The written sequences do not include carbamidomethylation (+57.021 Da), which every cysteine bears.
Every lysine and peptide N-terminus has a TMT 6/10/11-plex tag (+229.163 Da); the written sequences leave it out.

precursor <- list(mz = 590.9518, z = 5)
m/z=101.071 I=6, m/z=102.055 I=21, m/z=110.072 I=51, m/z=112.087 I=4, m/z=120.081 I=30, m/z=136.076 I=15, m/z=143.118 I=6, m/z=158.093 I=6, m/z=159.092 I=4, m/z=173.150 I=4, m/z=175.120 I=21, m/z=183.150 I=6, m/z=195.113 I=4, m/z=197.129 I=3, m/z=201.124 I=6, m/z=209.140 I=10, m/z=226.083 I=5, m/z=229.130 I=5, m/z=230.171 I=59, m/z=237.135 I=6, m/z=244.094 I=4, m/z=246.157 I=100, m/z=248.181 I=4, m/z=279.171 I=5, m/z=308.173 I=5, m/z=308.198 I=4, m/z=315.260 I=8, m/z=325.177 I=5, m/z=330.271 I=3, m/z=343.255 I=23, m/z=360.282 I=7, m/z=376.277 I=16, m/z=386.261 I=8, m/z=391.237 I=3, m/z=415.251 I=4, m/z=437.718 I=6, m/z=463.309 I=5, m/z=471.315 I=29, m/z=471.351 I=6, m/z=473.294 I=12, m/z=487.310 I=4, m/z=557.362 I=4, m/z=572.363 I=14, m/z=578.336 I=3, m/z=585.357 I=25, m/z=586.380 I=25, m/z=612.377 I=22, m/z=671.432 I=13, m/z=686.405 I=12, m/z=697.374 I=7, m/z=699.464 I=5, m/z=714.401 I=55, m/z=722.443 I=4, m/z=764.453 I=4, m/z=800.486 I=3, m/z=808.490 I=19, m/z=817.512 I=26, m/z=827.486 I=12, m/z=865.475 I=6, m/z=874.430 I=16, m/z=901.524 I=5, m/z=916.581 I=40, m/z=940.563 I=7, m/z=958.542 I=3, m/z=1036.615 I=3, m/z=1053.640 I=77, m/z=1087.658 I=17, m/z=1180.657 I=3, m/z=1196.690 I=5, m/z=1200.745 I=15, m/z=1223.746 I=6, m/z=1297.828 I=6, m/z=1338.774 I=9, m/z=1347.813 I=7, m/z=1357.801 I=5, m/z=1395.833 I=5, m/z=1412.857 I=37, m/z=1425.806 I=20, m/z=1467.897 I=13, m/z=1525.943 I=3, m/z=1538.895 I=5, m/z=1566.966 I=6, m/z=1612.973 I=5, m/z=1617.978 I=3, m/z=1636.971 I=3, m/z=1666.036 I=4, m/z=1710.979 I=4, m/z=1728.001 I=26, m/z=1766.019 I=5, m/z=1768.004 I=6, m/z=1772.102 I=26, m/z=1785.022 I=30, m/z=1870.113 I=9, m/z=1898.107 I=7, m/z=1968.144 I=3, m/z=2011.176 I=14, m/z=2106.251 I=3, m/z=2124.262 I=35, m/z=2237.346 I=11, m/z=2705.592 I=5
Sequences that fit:
1. LQNEILKDLSDGIHVVKDAR (0.99)
Elemental formula: C122[13C]12H227N32[15N]3O38; Theoretical neutral mass: 2949.7220 Da; Precursor error: +0.2 ppm; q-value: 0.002; From protein: Cytoskeleton-associated protein 4 (CKAP4, Q07065); Measured neutral mass: 2949.723 Da; Residues the ladder does not order: V16-D18
Identified fragments:
101.07 imm Q
102.06 imm E
110.07 imm H
112.09 imm R-17
158.09 y1-17
175.12 y1
201.12 LS internal
209.14 HV-28 internal
226.08 NE-18 internal
229.13 y2-17
230.17 cleaved tag
237.14 HV internal
244.09 NE internal
246.16 y2
308.17 GIH internal
315.26 a1
343.26 b1
471.32 b2
471.35 LK internal
473.29 KD internal
557.36 a3
572.36 VKD internal
585.36 b3
586.38 LKD internal
612.38 y9^2+
671.43 VVKD internal
686.41 a4
697.37 b4-17
699.46 ILKD internal
714.40 b4
800.49 y5-17
817.51 y5
827.49 b5
916.58 y6
940.56 b6
1036.62 y7-17
1053.64 y7
1223.75 y9
1297.83 b7
1338.77 y10
1395.83 b8-17
1412.86 b8
1425.81 y11
1525.94 b9
1538.90 y12
1612.97 b10
1710.98 b11-17
1728.00 b11
1768.00 b12-17
1785.02 b12
1870.11 a13
1898.11 b13
2011.18 y14
2106.25 y15-18
2124.26 y15
2237.35 y16
2705.59 b18

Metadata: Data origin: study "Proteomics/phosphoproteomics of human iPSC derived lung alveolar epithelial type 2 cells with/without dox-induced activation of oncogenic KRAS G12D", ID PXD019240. Taxonomy: Homo sapiens. Sample details: strain: iPSC line with NKX2-1 GFP and SFTPC tdTomato reporters; material: iPSC-derived alveolar epithelial type 2 cells; genotype: doxycycline-inducible KRAS G12D in AAVS1; extract: whole proteome; tmt mix: doxycycline vs vehicle. Enzymatic digestion was performed using trypsin. The spectra were recorded on Q Exactive HF-X. Fragments with a clear isotope pattern were recalculated as singly charged ions.